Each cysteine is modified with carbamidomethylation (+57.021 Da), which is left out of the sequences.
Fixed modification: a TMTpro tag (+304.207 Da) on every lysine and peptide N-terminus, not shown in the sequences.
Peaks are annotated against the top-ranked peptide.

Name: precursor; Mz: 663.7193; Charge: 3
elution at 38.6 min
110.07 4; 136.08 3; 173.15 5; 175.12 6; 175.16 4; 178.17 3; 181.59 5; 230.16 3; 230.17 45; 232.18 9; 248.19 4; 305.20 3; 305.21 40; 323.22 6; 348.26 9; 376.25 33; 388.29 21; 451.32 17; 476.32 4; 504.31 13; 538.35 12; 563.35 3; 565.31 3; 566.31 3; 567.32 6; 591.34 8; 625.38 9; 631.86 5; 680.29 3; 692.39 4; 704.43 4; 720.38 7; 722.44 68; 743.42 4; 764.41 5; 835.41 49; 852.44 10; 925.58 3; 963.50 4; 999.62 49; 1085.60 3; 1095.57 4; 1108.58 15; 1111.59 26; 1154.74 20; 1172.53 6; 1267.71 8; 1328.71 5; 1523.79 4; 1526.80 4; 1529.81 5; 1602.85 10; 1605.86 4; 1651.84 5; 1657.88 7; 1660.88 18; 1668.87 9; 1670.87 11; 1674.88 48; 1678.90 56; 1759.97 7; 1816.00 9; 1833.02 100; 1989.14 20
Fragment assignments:
| m/z | ion |
|---|---|
| 451.32 | y1 |
| 538.35 | y2 |
| 625.38 | y3 |
| 722.44 | y4 |
| 1154.74 | y5 |
| 743.42 | y8²⁺ |
| 376.25 | b1 |
| 504.31 | b2 |
| 591.34 | b3 |
| 720.38 | b4 |
| 835.41 | b5 |
| 1267.71 | b6 |
| 704.43 | y4-H2O |
| 348.26 | a1 |
| 476.32 | a2 |
| 563.35 | a3 |
| 692.39 | a4 |
| 1989.14 | prec |
| 764.41 | int. SEDK |
| 305.21 | whole tag |
What it could be: {"AQSEDKPSSK": "almost certain, 99%"}
Mods: only the fixed ones
Formula: C67[13C]21H148N16[15N]6O28
Monoisotopic mass: 1988.1360 Da
Cleavages seen: 9 of 9
Order not fixed by the main ion series: none

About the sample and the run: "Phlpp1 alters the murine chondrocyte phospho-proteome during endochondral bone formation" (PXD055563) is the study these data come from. Source organism: Mus musculus. Experimental condition: material: chondrocytes; extract: total protein (unenriched); fraction: 05. Digest: trypsin. Instrument of acquisition: Orbitrap Fusion Lumos.